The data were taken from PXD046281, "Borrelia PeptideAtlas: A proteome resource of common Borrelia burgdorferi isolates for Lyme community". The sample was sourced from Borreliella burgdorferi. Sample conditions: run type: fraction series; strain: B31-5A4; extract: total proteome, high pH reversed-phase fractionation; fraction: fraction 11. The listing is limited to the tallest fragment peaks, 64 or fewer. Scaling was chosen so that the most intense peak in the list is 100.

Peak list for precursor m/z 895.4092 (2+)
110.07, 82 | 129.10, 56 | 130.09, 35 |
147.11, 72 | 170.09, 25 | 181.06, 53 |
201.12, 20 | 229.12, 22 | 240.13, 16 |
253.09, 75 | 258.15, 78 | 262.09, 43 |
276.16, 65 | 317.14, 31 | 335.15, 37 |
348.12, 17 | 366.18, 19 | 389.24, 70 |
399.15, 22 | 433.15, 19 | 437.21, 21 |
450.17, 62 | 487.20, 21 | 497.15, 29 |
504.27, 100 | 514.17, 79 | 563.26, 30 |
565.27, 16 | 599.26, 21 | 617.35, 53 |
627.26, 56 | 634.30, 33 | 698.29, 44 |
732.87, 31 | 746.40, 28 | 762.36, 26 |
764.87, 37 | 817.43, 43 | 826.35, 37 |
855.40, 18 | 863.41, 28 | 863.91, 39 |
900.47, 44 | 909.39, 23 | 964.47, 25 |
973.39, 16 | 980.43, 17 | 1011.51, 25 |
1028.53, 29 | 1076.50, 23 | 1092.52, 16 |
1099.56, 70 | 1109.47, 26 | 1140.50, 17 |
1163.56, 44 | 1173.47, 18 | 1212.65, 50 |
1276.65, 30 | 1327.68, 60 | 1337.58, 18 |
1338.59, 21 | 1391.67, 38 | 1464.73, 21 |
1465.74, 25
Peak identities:
- H immonium, 110.07
- y1-H2O, 129.10
- y1-NH3, 130.09
- y1, 147.11
- int DL-CO, 201.12
- int DL, 229.12
- int HD, 253.09
- y2-H2O, 258.15
- b2, 262.09
- y2, 276.16
- b3-CH4SO, 335.15
- int M[Oxidation]AE, 348.12
- int HDL, 366.18
- y3, 389.24
- b3, 399.15
- int HDLA, 437.21
- b4-CH4SO, 450.17
- b8²⁺, 487.20
- b4-NH3, 497.15
- y4, 504.27
- b4, 514.17
- b5-CH4SO, 563.26
- a5, 599.26
- y5, 617.35
- b5, 627.26
- b6-CH4SO, 634.30
- b6, 698.29
- y13-CH4SO²⁺, 732.87
- y6, 746.40
- b7-CH4SO, 762.36
- y13²⁺, 764.87
- y7, 817.43
- b7, 826.35
- parent-CH4SO²⁺, 863.41
- parent-CH4SO²⁺+i, 863.91
- y8-CH4SO, 900.47
- b8-CH4SO, 909.39
- y8, 964.47
- b8, 973.39
- b9-CH4SO, 980.43
- y9-CH4SO, 1028.53
- y9, 1092.52
- y10-CH4SO, 1099.56
- b10-CH4SO, 1109.47
- y10, 1163.56
- b10, 1173.47
- y11-CH4SO, 1212.65
- y11, 1276.65
- y12-CH4SO, 1327.68
- b12-CH4SO, 1337.58
- b12-CH4SO+i, 1338.59
- y12, 1391.67
- y13-CH4SO, 1464.73
- y13-CH4SO+i, 1465.74
Putative peptide: NM[Oxidation]HDLAQM[Oxidation]AEIDLEK
Certainty: confident, 99%
Not ruled out: n/a
Calculated monoisotopic mass: 1788.8022 Da | Error: +0.9 ppm | Matched intensity: 90% | Neutral mass: 1788.804 Da